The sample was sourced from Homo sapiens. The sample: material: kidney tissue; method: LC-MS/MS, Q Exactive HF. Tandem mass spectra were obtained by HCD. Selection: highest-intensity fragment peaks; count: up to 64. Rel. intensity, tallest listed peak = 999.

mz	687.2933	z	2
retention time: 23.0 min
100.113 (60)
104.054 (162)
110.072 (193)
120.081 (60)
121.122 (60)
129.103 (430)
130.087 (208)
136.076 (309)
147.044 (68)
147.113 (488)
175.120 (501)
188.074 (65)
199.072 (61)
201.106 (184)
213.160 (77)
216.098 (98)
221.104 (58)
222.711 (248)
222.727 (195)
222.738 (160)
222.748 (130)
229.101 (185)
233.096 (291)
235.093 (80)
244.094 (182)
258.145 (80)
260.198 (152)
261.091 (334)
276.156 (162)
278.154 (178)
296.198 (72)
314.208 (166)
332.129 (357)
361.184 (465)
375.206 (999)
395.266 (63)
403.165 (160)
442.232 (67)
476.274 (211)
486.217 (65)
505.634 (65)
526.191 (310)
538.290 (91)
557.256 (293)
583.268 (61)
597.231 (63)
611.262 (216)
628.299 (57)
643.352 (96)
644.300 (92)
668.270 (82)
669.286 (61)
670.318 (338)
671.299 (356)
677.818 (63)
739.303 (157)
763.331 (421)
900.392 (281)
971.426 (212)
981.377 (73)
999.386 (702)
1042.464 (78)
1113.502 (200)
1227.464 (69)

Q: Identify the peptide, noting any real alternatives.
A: MEAAAHGESDPMK, high

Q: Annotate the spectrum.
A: 375.206 y3, 999.386 b10, 147.113 y1, 129.103 y1-H2O, 763.331 y7, 332.129 b3, 261.091 b2, 557.256 y11++, 233.096 a2, 900.392 y8, 611.262 b6, 971.426 y9, 130.087 y1-NH3, 1113.502 y11, 110.072 imm H, 229.101 internal PM, 201.106 internal PM-CO, 278.154 y2, 104.054 imm M, 403.165 b4, 1042.464 y10, 981.377 b10-H2O, 486.217 y9++, 583.268 a6

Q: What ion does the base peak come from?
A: The peak at m/z 375.206 belongs to y3, i.e. the last 3 residues (PMK), charge 1+.

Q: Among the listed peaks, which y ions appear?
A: y1, y2, y3, y7, y8, y9, y10 and y11.

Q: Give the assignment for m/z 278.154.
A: That's y2 at m/z 278.154, in other words the last 2 residues (MK), charge 1+.

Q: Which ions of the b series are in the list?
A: b2, b3, b4, b6 and b10.